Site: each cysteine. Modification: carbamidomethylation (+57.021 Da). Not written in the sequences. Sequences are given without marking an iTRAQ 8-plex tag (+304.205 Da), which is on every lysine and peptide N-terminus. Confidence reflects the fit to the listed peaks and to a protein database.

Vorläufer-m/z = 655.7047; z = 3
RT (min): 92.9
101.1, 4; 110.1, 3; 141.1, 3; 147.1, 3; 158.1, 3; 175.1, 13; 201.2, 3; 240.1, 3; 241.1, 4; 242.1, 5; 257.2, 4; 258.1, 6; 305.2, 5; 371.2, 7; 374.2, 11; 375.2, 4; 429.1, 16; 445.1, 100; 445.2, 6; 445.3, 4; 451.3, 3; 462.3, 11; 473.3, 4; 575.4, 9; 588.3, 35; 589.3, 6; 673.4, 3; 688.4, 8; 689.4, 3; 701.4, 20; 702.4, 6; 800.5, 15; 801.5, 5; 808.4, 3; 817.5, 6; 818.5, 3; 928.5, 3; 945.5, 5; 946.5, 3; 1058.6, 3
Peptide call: VPSRLALGSRGGYNGR as its M+1 isotope [very low] or ALSELQAM(ox)VNHK [very low]
Peak assignments for the first candidate:
101.1, 4 "none"; 110.1, 3 "none"; 141.1, 3 "none"; 147.1, 3 "none"; 158.1, 3 "y1-NH3"; 175.1, 13 "y1"; 201.2, 3 "none"; 240.1, 3 "none"; 241.1, 4 "none"; 242.1, 5 "none"; 257.2, 4 "none"; 258.1, 6 "none"; 305.2, 5 "none"; 371.2, 7 "none"; 374.2, 11 "none"; 375.2, 4 "none"; 429.1, 16 "b5²⁺"; 445.1, 100 "none"; 445.2, 6 "none"; 445.3, 4 "none"; 451.3, 3 "none"; 462.3, 11 "y9²⁺"; 473.3, 4 "a2"; 575.4, 9 "none"; 588.3, 35 "b3"; 589.3, 6 "b3 isotope"; 673.4, 3 "none"; 688.4, 8 "none"; 689.4, 3 "none"; 701.4, 20 "none"; 702.4, 6 "none"; 800.5, 15 "none"; 801.5, 5 "none"; 808.4, 3 "none"; 817.5, 6 "none"; 818.5, 3 "none"; 928.5, 3 "b6"; 945.5, 5 "none"; 946.5, 3 "none"; 1058.6, 3 "none"

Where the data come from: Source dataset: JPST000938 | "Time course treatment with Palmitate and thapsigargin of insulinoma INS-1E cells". Taxonomy: Rattus rattus. Sample details: material: INS-1E insulinoma cells; strain: INS-1E. Cleaved with trypsin. Instrument used: LTQ Orbitrap Velos. Fragmentation used: HCD. Low-resolution MS/MS; allow 0.5 m/z on fragment masses.